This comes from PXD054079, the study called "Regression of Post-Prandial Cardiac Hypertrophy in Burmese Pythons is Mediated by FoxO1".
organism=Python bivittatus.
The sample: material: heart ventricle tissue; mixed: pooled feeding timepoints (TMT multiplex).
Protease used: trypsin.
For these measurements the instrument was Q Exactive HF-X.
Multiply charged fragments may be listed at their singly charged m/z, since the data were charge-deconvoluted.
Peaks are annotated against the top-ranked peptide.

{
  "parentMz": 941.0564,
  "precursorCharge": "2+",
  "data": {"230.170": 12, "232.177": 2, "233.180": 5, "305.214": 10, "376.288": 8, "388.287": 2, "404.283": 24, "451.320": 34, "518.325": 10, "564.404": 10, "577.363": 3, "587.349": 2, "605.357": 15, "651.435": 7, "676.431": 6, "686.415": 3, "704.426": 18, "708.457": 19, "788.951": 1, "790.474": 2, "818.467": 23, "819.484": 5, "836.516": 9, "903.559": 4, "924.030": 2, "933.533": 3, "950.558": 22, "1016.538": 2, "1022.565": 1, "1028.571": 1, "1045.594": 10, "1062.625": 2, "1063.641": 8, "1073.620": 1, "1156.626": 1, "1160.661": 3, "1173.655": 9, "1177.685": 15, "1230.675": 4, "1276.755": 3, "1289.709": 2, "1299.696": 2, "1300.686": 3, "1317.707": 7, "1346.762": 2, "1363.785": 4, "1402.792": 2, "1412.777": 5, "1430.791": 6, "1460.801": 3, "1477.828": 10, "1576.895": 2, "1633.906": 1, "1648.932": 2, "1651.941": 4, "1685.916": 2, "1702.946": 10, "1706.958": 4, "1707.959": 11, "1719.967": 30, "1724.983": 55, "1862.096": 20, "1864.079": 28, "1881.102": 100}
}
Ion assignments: 451.320 = y1, 564.404 = y2, 651.435 = y3, 708.457 = y4, 836.516 = y5, 950.558 = y6, 1063.641 = y7, 1177.685 = y8, 1276.755 = y9, 1363.785 = y10, 1477.828 = y11, 404.283 = b1, 518.325 = b2, 605.357 = b3, 704.426 = b4, 818.467 = b5, 1045.594 = b7, 1173.655 = b8, 1230.675 = b9, 1317.707 = b10, 1430.791 = b11, 819.484 = y5-NH3, 933.533 = y6-NH3, 1160.661 = y8-NH3, 1346.762 = y10-NH3, 1460.801 = y11-NH3, 587.349 = b3-H2O, 686.415 = b4-H2O, 1028.571 = b7-NH3, 1156.626 = b8-NH3, 1299.696 = b10-H2O, 1300.686 = b10-NH3, 1412.777 = b11-H2O, 376.288 = a1, 577.363 = a3, 676.431 = a4, 790.474 = a5, 1289.709 = a10, 1402.792 = a11, 1881.102 = precursor, 305.214 = cleaved tag
Leading candidate: [+304.2071]-VNSVNINQGSIK[+304.2071]
ID confidence: 0.99
Other contenders: none found
Formula: C69[13C]14H143N19[15N]4O25
Calculated monoisotopic mass: 1880.0977 Da
Error: +0.3 ppm
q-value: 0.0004
Organism: Python bivittatus
Neutral mass: 1880.098 Da
Residues whose order the peaks leave open: none